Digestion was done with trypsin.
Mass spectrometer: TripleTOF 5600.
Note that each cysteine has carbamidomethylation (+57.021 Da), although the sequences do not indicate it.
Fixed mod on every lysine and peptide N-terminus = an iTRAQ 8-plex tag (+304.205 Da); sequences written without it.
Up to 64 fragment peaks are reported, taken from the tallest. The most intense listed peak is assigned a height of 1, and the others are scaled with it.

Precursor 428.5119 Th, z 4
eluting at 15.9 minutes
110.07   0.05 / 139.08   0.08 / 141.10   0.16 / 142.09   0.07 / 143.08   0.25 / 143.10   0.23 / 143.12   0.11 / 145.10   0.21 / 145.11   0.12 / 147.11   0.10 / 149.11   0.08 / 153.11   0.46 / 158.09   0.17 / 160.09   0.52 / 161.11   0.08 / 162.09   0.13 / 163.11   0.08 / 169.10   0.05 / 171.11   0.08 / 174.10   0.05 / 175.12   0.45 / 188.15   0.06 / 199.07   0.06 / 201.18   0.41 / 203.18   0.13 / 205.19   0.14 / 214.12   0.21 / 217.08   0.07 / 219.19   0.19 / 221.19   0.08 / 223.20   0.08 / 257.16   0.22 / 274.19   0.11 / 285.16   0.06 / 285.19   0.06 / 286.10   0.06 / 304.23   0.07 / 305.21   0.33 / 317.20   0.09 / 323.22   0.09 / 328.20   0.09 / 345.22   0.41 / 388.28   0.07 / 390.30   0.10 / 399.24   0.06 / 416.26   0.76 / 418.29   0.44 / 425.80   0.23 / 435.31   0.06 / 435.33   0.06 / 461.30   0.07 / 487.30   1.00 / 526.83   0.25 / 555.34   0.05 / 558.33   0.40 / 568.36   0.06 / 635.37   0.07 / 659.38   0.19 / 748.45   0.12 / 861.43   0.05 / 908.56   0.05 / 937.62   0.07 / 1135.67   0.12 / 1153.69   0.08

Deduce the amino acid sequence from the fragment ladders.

Since the precursor at m/z 428.5119 has charge 4+, its neutral mass is 1710.018 Da.

y series, C-terminal end first, starting from the mass of water plus a proton (19.018):
y1 175.12: +156.10 = R
y2 274.19: +99.07 = V
y3 345.22: +71.03 = A
y4 416.26: +71.04 = A
y5 487.30: +71.04 = A
y6 558.33: +71.03 = A
y7 659.38: +101.05 = T
y9 861.43: +202.05 = maybe D + S; order not shown
Interval from the last y ion to the full peptide (MH+): 849.60 = maybe K(+304.21) + L/I, after taking off the terminal +304.21; order not shown

Beginning at a proton (1.007), read the b ions from the N-terminus:
b1 418.29: +417.28 = L/I with the terminal +304.21
b3 937.62: +519.33 = maybe K(+304.21) + S; order not shown
b5 1153.69: +216.07 = maybe D + T, or E + S; order not shown

From b 418.29, y 861.43 and the neutral mass: 432.31 = K(+304.21)
From b 937.62, y 861.43 and the neutral mass: 87.02 = S
From b 937.62, y 659.38 and the neutral mass: 115.03 = D

This spectrum was matched to LKSDTAAAAVR, which has a computed mass of 1710.025 Da. Caveat: nothing in these steps tells L from I.

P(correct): 99%
Fragment annotation:
* 143.08 = int AA
* 158.09 = y1-NH3
* 175.12 = y1
* 199.07 = int DT-H2O
* 214.12 = int AAA
* 217.08 = int DT
* 257.16 = y2-NH3
* 274.19 = y2
* 305.21 = intact tag
* 328.20 = y3-NH3
* 345.22 = y3
* 390.30 = a1
* 399.24 = y4-NH3
* 416.26 = y4
* 418.29 = b1
* 425.80 = b2^2+
* 487.30 = y5
* 526.83 = b4^2+
* 558.33 = y6
* 568.36 = b5-H2O^2+
* 659.38 = y7
* 861.43 = y9
* 937.62 = b3
* 1135.67 = b5-H2O
* 1153.69 = b5